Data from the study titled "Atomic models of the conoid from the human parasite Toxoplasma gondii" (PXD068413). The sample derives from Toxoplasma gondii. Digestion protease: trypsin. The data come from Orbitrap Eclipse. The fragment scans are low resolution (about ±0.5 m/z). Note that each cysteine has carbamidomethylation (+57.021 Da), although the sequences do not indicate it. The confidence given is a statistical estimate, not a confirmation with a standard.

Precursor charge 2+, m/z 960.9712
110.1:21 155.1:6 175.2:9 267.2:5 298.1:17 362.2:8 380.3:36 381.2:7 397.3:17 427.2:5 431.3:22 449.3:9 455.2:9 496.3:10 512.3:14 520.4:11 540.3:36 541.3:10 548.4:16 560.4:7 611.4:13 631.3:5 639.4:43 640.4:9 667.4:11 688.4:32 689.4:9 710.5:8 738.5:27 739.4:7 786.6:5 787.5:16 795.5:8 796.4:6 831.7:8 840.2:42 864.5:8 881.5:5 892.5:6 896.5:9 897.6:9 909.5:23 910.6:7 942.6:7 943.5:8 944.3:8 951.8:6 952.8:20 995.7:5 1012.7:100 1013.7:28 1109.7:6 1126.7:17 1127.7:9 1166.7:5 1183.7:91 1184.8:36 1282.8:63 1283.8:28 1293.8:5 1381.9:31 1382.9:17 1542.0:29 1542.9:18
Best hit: LEHCVVGNPQVGAEGAQR
Estimated probability: 0.99
PTMs: only the fixed ones; Elemental formula: C79H129N27O27S; Intensity explained: 81%; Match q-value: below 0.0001; Protein match: Uncharacterized protein (TGME49_235690, S8GE50); Position in protein: 59-76; Protein's organism: Toxoplasma gondii; Precursor neutral mass: 1919.928 Da; Order taken from the database: L1-E2, P9-Q10, G12-A13, G15-Q17
Fragment assignments:
  110.1 Imm-H
  175.2 y1
  362.2 b3-H2O
  380.3 b3
  381.2 b3 isotope
  431.3 y4
  512.3 a4
  540.3 b4
  541.3 b4 isotope
  560.4 y5
  611.4 a5
  639.4 b5
  640.4 b5 isotope
  688.4 y7
  689.4 y7 isotope
  710.5 a6
  738.5 b6
  739.4 b6 isotope
  787.5 y8
  795.5 b7
  840.2 y16^2
  881.5 a8
  892.5 b8-NH3
  909.5 b8
  910.6 b8 isotope
  995.7 y10-NH3
  1012.7 y10
  1013.7 y10 isotope
  1109.7 y11-NH3
  1126.7 y11
  1127.7 y11 isotope
  1166.7 y12-NH3
  1183.7 y12
  1184.8 y12 isotope
  1282.8 y13
  1283.8 y13 isotope
  1381.9 y14
  1382.9 y14 isotope
  1542.0 y15
  1542.9 y15 isotope